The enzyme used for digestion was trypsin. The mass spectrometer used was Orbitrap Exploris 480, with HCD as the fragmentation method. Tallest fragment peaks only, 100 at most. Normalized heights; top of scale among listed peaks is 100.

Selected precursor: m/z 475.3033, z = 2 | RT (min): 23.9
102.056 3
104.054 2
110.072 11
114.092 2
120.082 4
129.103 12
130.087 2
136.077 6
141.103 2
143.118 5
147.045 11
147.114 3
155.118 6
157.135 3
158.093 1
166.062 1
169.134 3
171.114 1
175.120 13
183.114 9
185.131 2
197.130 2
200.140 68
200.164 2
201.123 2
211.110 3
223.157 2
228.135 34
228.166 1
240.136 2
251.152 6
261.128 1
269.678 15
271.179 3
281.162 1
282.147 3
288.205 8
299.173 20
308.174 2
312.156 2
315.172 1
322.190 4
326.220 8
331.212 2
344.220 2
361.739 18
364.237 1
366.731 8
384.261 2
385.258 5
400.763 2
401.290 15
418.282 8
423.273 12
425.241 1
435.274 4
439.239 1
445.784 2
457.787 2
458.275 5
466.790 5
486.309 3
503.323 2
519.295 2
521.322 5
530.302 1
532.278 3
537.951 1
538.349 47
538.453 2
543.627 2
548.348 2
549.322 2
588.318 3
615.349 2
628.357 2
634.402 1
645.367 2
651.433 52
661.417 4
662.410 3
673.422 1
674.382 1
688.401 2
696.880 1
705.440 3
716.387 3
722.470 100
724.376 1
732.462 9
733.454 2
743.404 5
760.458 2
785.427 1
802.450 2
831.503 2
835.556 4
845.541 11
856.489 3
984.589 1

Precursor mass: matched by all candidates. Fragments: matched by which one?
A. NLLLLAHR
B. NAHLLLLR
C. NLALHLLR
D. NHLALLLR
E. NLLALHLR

C: NLALHLLR.

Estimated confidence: confident, 99%
Ions assigned:
110.072: H immonium
157.135: internal LA-CO
158.093: y1-NH3+
175.120: y1+
185.131: internal LA
200.140: a2+
211.110: b2-NH3+
223.157: internal LH-CO
228.135: b2+
251.152: internal LH
269.678: y4++
271.179: a3+
281.162: b3-H2O+
282.147: b3-NH3+
288.205: y2+
299.173: b3+
322.190: internal ALH
326.220: y5++
361.739: y6++
364.237: internal LHL
384.261: y3-NH3+
401.290: y3+
418.282: y7++
435.274: internal LALH
466.790: precursor-NH3++
521.322: y4-NH3+
538.349: y4+
549.322: b5+
634.402: y5-NH3+
651.433: y5+
705.440: y6-NH3+
722.470: y6+
835.556: y7+
Apparently also in the isolation window: TGIHVNYMKLQETPLR [z=4] - y3+ 385.258, y4+ 486.309, y5+ 615.349, y6+ 743.404, y7+ 856.489, y8+ 984.589